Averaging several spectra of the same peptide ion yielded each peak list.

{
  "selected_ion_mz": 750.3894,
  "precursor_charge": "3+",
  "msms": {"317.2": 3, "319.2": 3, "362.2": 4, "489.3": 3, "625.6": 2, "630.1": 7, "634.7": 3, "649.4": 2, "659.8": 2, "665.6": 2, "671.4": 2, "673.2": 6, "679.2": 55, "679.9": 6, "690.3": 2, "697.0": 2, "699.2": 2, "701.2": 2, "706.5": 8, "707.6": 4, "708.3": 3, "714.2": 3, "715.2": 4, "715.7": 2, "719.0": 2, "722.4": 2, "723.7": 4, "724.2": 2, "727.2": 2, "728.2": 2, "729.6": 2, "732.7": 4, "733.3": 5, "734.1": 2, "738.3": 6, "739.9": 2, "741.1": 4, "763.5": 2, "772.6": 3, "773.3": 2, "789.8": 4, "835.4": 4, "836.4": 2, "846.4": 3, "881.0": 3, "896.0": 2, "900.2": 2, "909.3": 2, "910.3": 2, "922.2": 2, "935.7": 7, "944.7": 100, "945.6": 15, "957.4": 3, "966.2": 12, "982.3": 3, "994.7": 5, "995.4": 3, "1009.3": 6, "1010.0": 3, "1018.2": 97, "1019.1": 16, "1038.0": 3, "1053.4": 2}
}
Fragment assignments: y3+ (319.2), b3+ (362.2), y5+ (489.3), y12++ (659.8), y18+++ (679.2), y13++ (733.3), b13++ (772.6), y8+ (835.4), y8+ isotope (836.4), y15++ (846.4), b15++ (881.0), y16++ (896.0), y17++ (944.7), b17++ (966.2), y9+ (982.3), b18++ (994.7), y18++ (1018.2), b19++ (1038.0)
Leading candidate: TLFPVIIFHQAFEGC[Carbamidomethyl]GLGSR
Estimated probability: 99%
PTMs: carbamidomethylation on C15 | Chemical formula: C104H157N27O27S | Bond coverage: 13 of 19 | Source protein: Zinc-regulated transporter 1 (zrt1, O94639) | Protein positions: 281-300 | Order not shown by the fragments: T1-L2, H9-A11, G14-C15, G16-L17

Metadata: This one is from Schizosaccharomyces pombe. MS/MS fragmentation: CID. MS2 resolution: low (0.5 m/z tolerance).